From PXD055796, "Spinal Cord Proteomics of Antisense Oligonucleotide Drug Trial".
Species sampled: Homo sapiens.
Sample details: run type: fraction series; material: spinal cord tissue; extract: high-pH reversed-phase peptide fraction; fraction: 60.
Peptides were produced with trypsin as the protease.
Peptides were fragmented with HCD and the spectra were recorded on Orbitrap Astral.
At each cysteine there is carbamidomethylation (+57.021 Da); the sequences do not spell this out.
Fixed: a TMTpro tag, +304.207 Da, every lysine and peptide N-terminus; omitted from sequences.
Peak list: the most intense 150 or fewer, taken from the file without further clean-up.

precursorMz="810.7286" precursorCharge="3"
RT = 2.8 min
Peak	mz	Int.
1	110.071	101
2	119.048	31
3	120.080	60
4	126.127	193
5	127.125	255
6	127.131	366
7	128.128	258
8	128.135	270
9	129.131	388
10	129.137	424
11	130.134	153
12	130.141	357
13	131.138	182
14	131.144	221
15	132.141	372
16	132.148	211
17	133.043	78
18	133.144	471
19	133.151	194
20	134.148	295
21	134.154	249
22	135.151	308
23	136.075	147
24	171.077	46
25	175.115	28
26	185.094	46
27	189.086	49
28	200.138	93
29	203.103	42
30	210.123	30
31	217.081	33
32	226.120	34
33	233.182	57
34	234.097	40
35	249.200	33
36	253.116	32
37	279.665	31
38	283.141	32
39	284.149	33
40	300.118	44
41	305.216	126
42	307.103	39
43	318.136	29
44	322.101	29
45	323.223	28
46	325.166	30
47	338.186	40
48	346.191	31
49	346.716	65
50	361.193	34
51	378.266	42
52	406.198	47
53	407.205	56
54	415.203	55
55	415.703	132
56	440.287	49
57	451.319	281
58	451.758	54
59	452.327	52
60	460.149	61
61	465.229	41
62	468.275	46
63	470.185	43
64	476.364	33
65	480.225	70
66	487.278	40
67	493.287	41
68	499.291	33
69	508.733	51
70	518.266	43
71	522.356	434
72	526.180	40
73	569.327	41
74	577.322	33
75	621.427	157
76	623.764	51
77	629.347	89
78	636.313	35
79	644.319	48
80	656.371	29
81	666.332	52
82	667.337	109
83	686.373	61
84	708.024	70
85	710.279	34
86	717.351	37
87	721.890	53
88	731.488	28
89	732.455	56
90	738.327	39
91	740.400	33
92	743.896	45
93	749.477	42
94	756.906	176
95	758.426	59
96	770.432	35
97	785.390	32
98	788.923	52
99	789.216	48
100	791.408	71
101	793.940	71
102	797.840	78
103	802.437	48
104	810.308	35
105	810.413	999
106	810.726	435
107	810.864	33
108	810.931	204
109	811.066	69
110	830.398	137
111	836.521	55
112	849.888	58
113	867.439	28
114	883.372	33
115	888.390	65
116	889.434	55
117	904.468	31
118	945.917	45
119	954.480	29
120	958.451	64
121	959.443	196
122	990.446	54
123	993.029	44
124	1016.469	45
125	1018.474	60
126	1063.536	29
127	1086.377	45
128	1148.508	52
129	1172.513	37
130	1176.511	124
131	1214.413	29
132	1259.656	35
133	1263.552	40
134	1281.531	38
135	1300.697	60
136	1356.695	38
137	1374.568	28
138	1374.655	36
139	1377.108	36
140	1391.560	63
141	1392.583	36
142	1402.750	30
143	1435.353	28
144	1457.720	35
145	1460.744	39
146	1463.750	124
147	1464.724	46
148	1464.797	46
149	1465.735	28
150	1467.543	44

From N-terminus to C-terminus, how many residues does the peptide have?
Length: 16 residues.

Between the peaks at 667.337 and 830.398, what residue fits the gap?
Spacing 163.061 -> tyrosine (Y), residue mass 163.063.

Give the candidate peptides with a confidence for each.
1. TCTYEGCSETTSQVAK | 99%

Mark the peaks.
[(133.144, "tag reporter"), (810.726, "p+++"), (522.356, "y2"), (129.137, "tag reporter"), (129.131, "tag reporter"), (132.141, "tag reporter"), (127.131, "tag reporter"), (130.141, "tag reporter"), (135.151, "tag reporter"), (134.148, "tag reporter"), (451.319, "y1"), (128.135, "tag reporter"), (128.128, "tag reporter"), (127.125, "tag reporter"), (134.154, "tag reporter"), (131.144, "tag reporter"), (132.148, "tag reporter"), (959.443, "b5"), (133.151, "tag reporter"), (126.127, "tag reporter"), (131.138, "tag reporter"), (621.427, "y3"), (130.134, "tag reporter"), (136.075, "imm. Y"), (830.398, "b4"), (305.216, "cleaved tag"), (1176.511, "b7"), (667.337, "b3"), (133.043, "imm. C(cam)"), (811.066, "p+++ isotope"), (732.455, "y4-NH3"), (836.521, "y5"), (1148.508, "a7"), (1016.469, "b6"), (749.477, "y4"), (378.266, "a1"), (1263.552, "b8"), (1392.583, "b9"), (1374.568, "b9-H2O")]

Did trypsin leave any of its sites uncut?
Count: 0.

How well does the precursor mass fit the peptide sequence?
Calculated m/z 810.7306 implies an error of -2.5 ppm.